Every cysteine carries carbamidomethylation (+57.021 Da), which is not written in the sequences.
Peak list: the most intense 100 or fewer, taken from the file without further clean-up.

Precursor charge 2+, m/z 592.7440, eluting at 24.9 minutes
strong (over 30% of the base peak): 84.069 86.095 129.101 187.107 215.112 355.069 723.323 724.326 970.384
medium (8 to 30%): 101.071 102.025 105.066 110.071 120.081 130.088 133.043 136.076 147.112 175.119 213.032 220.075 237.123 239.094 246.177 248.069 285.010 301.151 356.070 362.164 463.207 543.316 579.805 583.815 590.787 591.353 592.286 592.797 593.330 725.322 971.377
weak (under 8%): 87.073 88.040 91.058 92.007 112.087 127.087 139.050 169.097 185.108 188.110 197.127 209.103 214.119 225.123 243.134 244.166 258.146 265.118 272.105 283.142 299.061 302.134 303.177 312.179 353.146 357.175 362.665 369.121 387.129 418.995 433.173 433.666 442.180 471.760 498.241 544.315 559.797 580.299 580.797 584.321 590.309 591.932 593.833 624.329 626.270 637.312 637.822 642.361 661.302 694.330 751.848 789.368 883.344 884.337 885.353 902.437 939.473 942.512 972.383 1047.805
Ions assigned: 175.119 is y1 +R, 303.177 is y3 +GA, 463.207 is y4 +C, 626.270 is y5 +Y, 723.323 is y6 +P, 362.164 is y6^2, 442.180 is y7^2 +C, 970.384 is y8 +S, 302.134 is b3 +DVS, 433.666 is y7-NH3^2, 88.040 is a1, 187.107 is a2, 112.087 is imm. R-NH3, 133.043 is imm. C(cam), 136.076 is imm. Y, 188.110 is a2 isotope, 362.665 is y6^2 isotope, 724.326 is y6 isotope
Putative peptide: DVSCPYCGAR (99%)
PTMs: only the fixed ones
Elemental formula: C47H73N15O17S2
Precursor error: -1.3 ppm
Matched intensity: 33%
Observed mass: 1183.473 Da

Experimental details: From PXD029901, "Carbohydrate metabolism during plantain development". The sample was sourced from Musa AAB Group. Sample conditions: material: fruit pulp; extract: phenol extraction, ammonium acetate precipitation, tryptic digest. The proteins underwent trypsin digestion. MS instrument: Q Exactive.